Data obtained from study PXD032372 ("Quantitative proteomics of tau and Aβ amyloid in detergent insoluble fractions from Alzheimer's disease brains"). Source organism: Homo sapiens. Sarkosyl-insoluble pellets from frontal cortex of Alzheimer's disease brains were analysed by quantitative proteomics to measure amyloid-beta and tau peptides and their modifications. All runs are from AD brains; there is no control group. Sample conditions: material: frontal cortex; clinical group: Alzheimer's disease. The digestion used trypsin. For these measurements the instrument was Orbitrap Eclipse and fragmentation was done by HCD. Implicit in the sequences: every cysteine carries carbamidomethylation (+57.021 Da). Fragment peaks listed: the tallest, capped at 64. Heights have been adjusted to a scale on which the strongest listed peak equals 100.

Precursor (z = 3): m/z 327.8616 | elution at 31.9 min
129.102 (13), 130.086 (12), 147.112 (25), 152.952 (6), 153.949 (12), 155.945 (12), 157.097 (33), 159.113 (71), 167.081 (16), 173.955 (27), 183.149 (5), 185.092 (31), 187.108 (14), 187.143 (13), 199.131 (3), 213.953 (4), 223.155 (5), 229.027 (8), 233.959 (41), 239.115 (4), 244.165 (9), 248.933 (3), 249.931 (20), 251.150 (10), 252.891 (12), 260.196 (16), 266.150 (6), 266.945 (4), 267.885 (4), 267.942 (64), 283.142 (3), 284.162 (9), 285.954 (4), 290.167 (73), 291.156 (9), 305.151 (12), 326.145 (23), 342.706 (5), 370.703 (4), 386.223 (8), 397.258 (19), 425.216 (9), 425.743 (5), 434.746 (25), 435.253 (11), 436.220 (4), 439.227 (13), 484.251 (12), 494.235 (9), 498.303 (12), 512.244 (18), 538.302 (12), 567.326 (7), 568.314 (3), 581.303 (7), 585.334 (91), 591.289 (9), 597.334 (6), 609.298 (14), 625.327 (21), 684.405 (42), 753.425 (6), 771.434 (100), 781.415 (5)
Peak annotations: 147.112 is y1, 260.196 is y2, 397.258 is y3, 199.131 is y3 2+, 498.303 is y4, 684.405 is y6, 342.706 is y6 2+, 771.434 is y7, 386.223 is y7 2+, 434.746 is y8 2+, 290.167 is y8 3+, 129.102 is y1-H2O, 130.086 is y1-NH3, 567.326 is y5-H2O, 568.314 is y5-NH3, 284.162 is y5-H2O 2+, 753.425 is y7-H2O, 425.743 is y8-H2O 2+, 183.149 is a2, 326.145 is int. STH, 425.216 is int. VSTH, 439.227 is int. STHI, 609.298 is int. PSVSTH
Candidate: IPSVSTHIK
Estimated confidence: 0.99
Lower-ranked matches: none found
Chemical formula: C44H76N12O13
Calculated monoisotopic mass: 980.5655 Da
Intensity explained: 40%
Cleavages seen: 7 of 8
Source protein: Neurofilament heavy polypeptide (NEFH, P12036)
Protein positions: 429-437
Organism: Homo sapiens
Residues the ladder does not order: V4-S5